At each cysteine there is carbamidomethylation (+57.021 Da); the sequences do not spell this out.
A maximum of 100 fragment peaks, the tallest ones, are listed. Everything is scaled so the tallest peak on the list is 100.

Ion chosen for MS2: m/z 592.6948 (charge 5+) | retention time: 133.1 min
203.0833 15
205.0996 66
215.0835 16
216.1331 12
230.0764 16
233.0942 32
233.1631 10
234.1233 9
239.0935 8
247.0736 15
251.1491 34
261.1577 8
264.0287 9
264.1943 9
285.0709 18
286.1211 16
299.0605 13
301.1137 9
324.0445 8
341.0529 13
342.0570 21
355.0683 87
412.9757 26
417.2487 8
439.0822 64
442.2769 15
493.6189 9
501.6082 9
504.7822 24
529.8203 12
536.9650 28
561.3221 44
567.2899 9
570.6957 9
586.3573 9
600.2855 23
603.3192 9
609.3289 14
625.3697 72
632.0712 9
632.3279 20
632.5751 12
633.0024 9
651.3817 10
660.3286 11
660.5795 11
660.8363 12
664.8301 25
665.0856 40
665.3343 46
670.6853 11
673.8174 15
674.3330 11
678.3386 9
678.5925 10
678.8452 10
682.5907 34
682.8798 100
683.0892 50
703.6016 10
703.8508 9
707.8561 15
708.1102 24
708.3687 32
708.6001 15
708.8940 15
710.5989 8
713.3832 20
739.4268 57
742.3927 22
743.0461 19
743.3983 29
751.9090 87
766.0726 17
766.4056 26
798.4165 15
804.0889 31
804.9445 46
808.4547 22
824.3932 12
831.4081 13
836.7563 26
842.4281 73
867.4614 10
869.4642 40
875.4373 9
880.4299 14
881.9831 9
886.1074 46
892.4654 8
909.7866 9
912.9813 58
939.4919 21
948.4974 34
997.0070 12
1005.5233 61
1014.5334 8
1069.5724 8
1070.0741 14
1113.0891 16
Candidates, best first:
1. MTAMDNASKNASEMIDKLTLTFNRTR, 99%
Chemical formula: C122H207N37O42S3
Calculated mass: 2958.4361 Da
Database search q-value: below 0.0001
Protein match: ATP synthase F(1) complex subunit gamma, mitochondrial (ATP5F1C, P36542)
Peak identities: 504.7822 is y8^2+ | 561.3221 is y9^2+ | 625.3697 is y10^2+ | 417.2487 is y10^3+ | 682.8798 is y11^2+ | 739.4268 is y12^2+ | 804.9445 is y13^2+ | 536.9650 is y13^3+ | 869.4642 is y14^2+ | 912.9813 is y15^2+ | 948.4974 is y16^2+ | 1005.5233 is y17^2+ | 670.6853 is y17^3+ | 1069.5724 is y18^2+ | 713.3832 is y18^3+ | 1113.0891 is y19^2+ | 742.3927 is y19^3+ | 766.0726 is y20^3+ | 804.0889 is y21^3+ | 842.4281 is y22^3+ | 886.1074 is y23^3+ | 909.7866 is y24^3+ | 233.0942 is b2 | 939.4919 is y16-H2O^2+ | 997.0070 is y17-NH3^2+ | 215.0835 is b2-H2O | 286.1211 is b3-H2O | 205.0996 is a2 | 203.0833 is int. AM | 216.1331 is int. SK | 230.0764 is int. DN | 247.0736 is int. MD | 301.1137 is int. DNA | 766.4056 is y20^3+ iso1 | 1070.0741 is y18^2+ iso1

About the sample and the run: The study covers Homo sapiens and Mus musculus. Proteolysis was carried out with trypsin. Spectra were acquired on Q Exactive.